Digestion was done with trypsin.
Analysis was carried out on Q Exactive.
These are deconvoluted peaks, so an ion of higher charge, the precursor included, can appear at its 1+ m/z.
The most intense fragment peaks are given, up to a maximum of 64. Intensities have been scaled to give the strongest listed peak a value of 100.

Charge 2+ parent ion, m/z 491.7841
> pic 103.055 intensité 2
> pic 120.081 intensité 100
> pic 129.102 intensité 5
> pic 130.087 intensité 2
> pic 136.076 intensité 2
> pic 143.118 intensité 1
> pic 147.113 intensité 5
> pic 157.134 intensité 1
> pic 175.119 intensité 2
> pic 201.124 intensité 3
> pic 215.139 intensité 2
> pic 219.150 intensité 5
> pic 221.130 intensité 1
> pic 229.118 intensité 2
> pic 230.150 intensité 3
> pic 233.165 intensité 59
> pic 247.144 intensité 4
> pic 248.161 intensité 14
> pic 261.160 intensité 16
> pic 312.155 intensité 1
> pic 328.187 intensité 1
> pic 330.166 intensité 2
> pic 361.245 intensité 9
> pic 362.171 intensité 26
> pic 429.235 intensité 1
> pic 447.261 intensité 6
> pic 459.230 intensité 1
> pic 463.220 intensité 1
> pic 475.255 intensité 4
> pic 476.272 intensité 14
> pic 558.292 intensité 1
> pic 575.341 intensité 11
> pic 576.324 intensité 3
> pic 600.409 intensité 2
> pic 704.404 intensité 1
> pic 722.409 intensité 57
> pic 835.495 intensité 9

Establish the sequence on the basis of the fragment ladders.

Taking the precursor at m/z 491.7841 with its charge of 2+, we get a neutral mass of 981.554 Da.

Reading from the C-terminal end, the y series starts at water plus a proton (19.018):
y1 147.113: +128.095 = K
y2 248.161: +101.048 = T
y3 361.245: +113.084 = L/I
y4 476.272: +115.027 = D
y5 575.341: +99.069 = V
y6 722.409: +147.068 = F
y7 835.495: +113.086 = L/I
MH+ exceeds the last y ion by 147.07, corresponding to F

For the matched peptide, FLFVDITK, the calculated mass is 981.554 Da. Telling L from I takes more than these masses.

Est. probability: 99%
Peak labels:
120.081: immonium F
129.102: y1-H2O
130.087: y1-NH3
147.113: y1
201.124: int DI-CO
215.139: int IT
219.150: int FV-CO
229.118: int DI
230.150: y2-H2O
233.165: a2
247.144: int FV
248.161: y2
261.160: b2
312.155: int DIT-H2O
328.187: int VDI
330.166: int DIT
361.245: y3
362.171: int FVD
429.235: int VDIT
475.255: int LFVD
476.272: y4
575.341: y5
704.404: y6-H2O
722.409: y6
835.495: y7